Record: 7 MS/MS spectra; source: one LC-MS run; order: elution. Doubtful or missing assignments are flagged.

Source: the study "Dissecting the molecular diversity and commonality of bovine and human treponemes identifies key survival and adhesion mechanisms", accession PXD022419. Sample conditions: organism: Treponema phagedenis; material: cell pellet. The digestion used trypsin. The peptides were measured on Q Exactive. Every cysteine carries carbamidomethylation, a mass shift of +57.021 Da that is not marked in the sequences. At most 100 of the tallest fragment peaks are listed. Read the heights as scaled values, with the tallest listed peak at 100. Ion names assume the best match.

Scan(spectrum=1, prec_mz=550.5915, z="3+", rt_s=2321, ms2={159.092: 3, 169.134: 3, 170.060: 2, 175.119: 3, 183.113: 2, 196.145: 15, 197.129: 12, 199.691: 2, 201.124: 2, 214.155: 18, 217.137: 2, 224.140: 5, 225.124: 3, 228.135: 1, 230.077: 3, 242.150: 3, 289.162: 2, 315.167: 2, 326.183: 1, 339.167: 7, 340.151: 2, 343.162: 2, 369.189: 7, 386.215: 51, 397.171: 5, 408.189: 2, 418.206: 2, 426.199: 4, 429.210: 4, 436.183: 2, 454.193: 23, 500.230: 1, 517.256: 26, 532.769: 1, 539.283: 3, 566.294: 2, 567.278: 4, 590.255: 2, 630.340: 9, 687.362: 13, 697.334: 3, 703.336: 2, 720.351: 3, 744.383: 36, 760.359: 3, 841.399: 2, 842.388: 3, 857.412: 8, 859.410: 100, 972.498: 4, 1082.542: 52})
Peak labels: no assignments
Putative IDs: unknown

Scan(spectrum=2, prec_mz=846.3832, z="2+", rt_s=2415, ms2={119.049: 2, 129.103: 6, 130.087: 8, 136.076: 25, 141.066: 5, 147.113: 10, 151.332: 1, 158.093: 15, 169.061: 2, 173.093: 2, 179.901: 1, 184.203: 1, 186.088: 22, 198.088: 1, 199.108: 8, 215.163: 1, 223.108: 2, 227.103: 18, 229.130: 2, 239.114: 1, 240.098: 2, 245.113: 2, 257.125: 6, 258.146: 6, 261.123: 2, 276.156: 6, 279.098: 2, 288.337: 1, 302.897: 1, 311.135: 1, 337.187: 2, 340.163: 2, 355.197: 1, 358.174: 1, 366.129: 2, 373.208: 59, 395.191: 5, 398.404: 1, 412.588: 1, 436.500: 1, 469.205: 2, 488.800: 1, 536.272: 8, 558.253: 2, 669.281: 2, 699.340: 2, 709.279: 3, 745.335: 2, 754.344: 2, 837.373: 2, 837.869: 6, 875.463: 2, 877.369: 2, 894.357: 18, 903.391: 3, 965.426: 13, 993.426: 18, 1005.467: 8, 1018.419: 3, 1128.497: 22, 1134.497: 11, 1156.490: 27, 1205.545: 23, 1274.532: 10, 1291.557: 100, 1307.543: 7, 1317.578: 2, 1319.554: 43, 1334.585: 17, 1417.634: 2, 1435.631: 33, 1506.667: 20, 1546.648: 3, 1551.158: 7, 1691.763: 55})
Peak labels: no assignments
Putative IDs: unknown

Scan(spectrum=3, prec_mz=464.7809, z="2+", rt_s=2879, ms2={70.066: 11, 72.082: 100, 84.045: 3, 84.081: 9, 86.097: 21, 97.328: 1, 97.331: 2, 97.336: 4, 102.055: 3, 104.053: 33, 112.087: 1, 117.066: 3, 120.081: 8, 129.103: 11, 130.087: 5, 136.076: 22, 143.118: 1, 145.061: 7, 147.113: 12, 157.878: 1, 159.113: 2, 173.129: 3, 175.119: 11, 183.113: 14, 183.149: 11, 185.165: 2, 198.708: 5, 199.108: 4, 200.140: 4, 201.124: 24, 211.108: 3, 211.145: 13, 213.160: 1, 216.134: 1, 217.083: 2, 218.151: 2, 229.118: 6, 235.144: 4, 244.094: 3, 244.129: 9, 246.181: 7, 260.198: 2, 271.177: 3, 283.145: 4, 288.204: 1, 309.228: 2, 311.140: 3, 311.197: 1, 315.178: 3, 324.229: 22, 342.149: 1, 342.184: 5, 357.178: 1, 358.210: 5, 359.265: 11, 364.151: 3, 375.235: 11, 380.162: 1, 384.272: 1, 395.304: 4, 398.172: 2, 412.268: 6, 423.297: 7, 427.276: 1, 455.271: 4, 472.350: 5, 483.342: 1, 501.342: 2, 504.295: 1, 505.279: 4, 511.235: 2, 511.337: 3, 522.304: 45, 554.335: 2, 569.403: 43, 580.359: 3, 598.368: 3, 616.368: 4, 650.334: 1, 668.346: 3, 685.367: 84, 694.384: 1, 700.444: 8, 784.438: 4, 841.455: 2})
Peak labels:
Imm-V 72.082
y5+ 569.403
Imm-M 104.053
a2+ 201.124
int PIL 324.229
Imm-L/I 86.097
int PI 211.145
y1+ 147.113
int PI-CO 183.149
y1-H2O+ 129.103
y3+ 359.265
Imm-P 70.066
Imm-K-NH3 84.081
y6+ 700.444
y2+ 246.181
int PILV 423.297
b2+ 229.118
y1-NH3+ 130.087
int MPI 342.184
y4+ 472.350
int MPIL 455.271
a1+ 102.055
b2-H2O+ 211.108
Imm-E-H2O 84.045
int LV-CO 185.165
b3-H2O+ 342.149
int LV 213.160
Putative IDs:
1) EVMPILVK - 0.95
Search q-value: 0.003
Further peaks fit a co-eluting peptide: SGVYFSLR (2+, m/z 464.75): b2+ 145.061, y1+ 175.119, b3+ 244.129, y2+ 288.204, y3+ 375.235, y4+ 522.304, y5+ 685.367, y6+ 784.438, y7+ 841.455

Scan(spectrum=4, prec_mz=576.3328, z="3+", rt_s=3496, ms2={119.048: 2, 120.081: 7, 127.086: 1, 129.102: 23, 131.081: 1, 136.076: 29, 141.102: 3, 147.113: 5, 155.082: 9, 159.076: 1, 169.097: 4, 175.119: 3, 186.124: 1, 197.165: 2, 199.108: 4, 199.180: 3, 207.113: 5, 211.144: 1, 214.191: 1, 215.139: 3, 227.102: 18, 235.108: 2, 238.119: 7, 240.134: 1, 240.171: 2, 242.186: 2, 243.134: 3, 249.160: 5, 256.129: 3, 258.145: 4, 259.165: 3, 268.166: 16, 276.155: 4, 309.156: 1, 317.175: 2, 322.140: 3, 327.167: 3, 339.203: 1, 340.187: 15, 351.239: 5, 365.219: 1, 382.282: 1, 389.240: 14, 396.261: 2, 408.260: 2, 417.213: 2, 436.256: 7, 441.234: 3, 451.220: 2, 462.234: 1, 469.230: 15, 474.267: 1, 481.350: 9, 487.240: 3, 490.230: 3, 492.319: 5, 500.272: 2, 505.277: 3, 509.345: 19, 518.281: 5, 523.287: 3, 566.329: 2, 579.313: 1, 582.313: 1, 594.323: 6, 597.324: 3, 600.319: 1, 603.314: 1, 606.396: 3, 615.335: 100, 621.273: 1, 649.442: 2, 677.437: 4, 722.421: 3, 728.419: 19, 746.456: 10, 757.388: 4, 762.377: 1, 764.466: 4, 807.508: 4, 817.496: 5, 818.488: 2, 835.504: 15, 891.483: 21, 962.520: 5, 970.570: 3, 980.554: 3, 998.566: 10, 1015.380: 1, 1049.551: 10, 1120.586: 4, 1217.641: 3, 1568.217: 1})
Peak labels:
y5+ 615.335
Imm-Y 136.076
y1-H2O+ 129.102
y7+ 891.483
y6+ 728.419
b5+ 509.345
int PE 227.102
int IPG 268.166
b9+ 835.504
int LPE 340.187
int PELE 469.230
y3+ 389.240
b8-H2O+ 746.456
y9+ 1049.551
b10+ 998.566
int PG 155.082
a5+ 481.350
int PGLPA 436.256
int PAS-H2O 238.119
y4+ 518.281
b9-H2O+ 817.496
y8+ 962.520
b5-NH3+ 492.319
int AY-CO 207.113
y1+ 147.113
b7+ 677.437
y2+ 276.155
a9+ 807.508
y2-H2O+ 258.145
int PE-CO 199.108
b8+ 764.466
y10+ 1120.586
int PA 169.097
int PA-CO 141.102
int SAY 322.140
y5-H2O+ 597.324
b6+ 606.396
y11+ 1217.641
int PASA 327.167
int PAS 256.129
int EL-CO 215.139
int EL 243.134
int PGLPAS 523.287
a10+ 970.570
b10-H2O+ 980.554
int PASAY 490.230
int AY 235.108
b2+ 242.186
y4-H2O+ 500.272
b4+ 396.261
a7+ 649.442
int AS-CO 131.081
int PGLP 365.219
int PASAYL 603.314
int IP 211.144
y11-H2O++ 600.319
int AS 159.076
int GLPA 339.203
a2+ 214.191
int PG-CO 127.086
Putative IDs:
1) KIPGLPASAYLPELEK with an M+1 precursor - 0.90

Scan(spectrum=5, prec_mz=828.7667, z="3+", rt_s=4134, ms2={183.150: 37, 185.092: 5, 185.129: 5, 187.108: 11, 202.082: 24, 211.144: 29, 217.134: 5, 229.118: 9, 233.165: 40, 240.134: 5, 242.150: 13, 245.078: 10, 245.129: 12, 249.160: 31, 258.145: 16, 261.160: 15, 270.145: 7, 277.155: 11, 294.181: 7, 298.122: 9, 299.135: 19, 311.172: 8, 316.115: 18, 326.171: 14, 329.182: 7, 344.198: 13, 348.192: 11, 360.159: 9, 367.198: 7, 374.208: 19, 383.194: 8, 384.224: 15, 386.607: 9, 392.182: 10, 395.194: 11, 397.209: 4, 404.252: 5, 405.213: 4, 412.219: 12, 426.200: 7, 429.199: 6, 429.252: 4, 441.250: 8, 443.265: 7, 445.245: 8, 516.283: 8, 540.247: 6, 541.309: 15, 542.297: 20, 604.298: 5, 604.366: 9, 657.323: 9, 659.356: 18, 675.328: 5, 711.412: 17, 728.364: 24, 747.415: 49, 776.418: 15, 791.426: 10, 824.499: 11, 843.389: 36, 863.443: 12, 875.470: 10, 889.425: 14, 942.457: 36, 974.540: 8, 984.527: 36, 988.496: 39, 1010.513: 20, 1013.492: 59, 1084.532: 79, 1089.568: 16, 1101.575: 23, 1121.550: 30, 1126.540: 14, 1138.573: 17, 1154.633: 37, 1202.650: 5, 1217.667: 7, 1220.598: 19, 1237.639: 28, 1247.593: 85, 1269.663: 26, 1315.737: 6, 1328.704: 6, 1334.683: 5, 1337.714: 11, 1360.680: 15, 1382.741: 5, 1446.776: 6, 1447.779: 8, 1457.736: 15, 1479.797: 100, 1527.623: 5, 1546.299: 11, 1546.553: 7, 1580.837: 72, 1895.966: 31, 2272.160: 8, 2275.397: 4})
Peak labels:
y14+ 1580.837
a2+ 233.165
y17+ 1895.966
y10-NH3+ 1121.550
y11+ 1237.639
y9+ 1010.513
y11-NH3+ 1220.598
y10+ 1138.573
b14-NH3+ 1457.736
y7+ 776.418
b2+ 261.160
y8+ 863.443
b3+ 348.192
y5+ 604.366
b13-H2O+ 1328.704
b4-H2O+ 429.252
Putative IDs:
1) FISVAAPSMPFVVQFSGDKDITK - 0.90
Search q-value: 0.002

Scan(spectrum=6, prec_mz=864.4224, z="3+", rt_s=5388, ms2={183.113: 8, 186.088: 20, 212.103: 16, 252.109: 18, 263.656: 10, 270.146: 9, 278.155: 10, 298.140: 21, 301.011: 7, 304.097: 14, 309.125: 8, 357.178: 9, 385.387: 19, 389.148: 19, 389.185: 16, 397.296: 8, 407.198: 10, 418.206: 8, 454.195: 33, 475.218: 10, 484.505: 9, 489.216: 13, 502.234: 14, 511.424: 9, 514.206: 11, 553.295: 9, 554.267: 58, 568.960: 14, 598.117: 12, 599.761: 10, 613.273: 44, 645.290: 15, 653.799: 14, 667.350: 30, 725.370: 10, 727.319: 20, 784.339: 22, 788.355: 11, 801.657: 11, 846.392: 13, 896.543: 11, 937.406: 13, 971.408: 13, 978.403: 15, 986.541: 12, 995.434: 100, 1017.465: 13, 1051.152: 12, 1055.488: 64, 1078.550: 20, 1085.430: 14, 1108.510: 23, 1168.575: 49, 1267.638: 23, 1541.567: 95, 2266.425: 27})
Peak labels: no assignments
Putative IDs: no reliable match
A peptide near this m/z would explain some peaks: HNFDVNGPNINTVIDCLLFEMK (3+, m/z 864.08): b2+ 252.109, y2+ 278.155, y3+ 407.198, b4+ 514.206, y4+ 554.267, b5+ 613.273, y5+ 667.350, b6+ 727.319, b7+ 784.339, b9+ 995.434, y8+ 1055.488, b10+ 1108.510, y9+ 1168.575, y10+ 1267.638

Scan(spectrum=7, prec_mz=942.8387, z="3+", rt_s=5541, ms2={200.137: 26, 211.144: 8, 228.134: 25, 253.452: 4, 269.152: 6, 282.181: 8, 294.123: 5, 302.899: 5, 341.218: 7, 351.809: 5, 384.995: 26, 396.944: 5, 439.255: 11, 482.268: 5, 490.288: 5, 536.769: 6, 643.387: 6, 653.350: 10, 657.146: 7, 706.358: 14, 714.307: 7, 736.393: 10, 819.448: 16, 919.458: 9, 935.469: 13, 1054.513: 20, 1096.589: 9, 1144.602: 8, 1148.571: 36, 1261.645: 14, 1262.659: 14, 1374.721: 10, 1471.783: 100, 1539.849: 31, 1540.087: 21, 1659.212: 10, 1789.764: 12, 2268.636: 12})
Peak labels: no assignments
Putative IDs: not identified